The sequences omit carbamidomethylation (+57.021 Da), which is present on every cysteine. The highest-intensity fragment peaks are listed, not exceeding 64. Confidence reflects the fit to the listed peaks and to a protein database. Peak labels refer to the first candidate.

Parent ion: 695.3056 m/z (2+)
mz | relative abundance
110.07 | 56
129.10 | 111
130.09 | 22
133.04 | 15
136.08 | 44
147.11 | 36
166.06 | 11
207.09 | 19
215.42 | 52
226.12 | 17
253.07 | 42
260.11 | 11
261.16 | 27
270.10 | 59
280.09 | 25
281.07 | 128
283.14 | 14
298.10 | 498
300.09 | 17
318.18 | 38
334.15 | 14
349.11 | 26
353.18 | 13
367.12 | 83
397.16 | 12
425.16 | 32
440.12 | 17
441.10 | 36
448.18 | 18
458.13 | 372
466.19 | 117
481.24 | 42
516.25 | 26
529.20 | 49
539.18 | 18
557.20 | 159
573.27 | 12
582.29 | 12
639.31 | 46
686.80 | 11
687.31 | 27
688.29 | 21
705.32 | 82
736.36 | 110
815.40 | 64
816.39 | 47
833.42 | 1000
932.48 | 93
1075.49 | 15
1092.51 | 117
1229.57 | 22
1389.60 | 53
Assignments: 147.11 -> y1 +K, 261.16 -> y2 +N, 318.18 -> y3 +G, 481.24 -> y4 +Y, 582.29 -> y5 +T, 639.31 -> y6 +G, 736.36 -> y7 +P, 833.42 -> y8 +P, 932.48 -> y9 +V, 1092.51 -> y10 +C, 1229.57 -> y11 +H, 298.10 -> b2 +CH, 458.13 -> b3 +C, 557.20 -> b4 +V, 129.10 -> y1-H2O, 130.09 -> y1-NH3, 815.40 -> y8-H2O, 816.39 -> y8-NH3, 1075.49 -> y10-NH3, 280.09 -> b2-H2O, 440.12 -> b3-H2O, 539.18 -> b4-H2O, 133.04 -> a1, 270.10 -> a2, 529.20 -> a4, 686.80 -> prec-NH3^2, 1389.60 -> prec, 260.11 -> internal-CV, 353.18 -> internal-PPGT, 397.16 -> internal-HCV, 516.25 -> internal-PPGTY, 573.27 -> internal-PPGTYG, 110.07 -> H immonium, 136.08 -> Y immonium
Ranked matches: {"CHCVPPGTYGNK": "firm"}
Calculated mass: 1388.5965 Da | Bond coverage: 11 of 11 | Precursor neutral mass: 1388.597 Da | Residues whose order the peaks leave open: none

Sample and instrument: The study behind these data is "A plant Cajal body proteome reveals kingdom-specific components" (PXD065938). Sample source (organism): Nicotiana benthamiana. Recorded for this sample: material: leaf; extract: streptavidin-enriched biotinylated proteins; treatment: biotin labelling; method: Q Exactive HF, top7; pooled peak list. Enzymatic digestion was performed using trypsin. Fragment peaks have been charge-reduced to 1+ wherever their charge could be determined.